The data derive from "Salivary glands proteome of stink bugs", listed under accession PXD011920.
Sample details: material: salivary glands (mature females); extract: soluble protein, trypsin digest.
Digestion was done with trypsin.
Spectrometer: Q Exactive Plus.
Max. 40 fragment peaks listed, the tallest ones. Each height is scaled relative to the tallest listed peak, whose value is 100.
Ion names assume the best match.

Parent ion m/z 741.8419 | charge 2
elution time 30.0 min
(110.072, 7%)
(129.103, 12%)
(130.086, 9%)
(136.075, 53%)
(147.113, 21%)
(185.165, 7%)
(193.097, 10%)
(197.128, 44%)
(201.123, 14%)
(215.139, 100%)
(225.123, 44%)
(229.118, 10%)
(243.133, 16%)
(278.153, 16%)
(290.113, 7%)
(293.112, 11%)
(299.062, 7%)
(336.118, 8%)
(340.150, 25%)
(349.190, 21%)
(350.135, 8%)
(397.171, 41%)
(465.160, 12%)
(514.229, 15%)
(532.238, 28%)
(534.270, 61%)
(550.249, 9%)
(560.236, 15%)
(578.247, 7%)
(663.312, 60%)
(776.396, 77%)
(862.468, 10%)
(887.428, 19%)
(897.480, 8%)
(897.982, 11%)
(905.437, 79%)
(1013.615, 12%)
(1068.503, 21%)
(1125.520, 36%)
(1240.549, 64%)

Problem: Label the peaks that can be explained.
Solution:
- a(2), 215.139
- y(8), 905.437
- y(7), 776.396
- y(11), 1240.549
- y(5), 534.270
- y(6), 663.312
- Y immonium, 136.075
- b(2)-18, 225.123
- b(4)-18, 397.171
- y(10), 1125.520
- b(3)-18, 340.150
- y(3), 349.190
- y(9), 1068.503
- y(1), 147.113
- y(8)-18, 887.428
- b(2), 243.133
- y(2), 278.153
- b(5)-18, 560.236
- internal LD-28, 201.123
- y(1)-18, 129.103
- internal DGYE, 465.160
- internal YE, 293.112
- internal LD, 229.118
- y(1)-17, 130.086
- a(5), 550.249
- internal DGY, 336.118
- internal GYE, 350.135
- b(5), 578.247

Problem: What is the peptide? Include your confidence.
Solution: ELDGYELEGQAMK 99%

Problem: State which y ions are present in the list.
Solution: y1, y2, y3, y5, y6, y7, y8, y9, y10 and y11.

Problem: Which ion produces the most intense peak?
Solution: The signal at m/z 215.139 corresponds to a(2), namely the first 2 residues (EL), charge 1+, minus CO.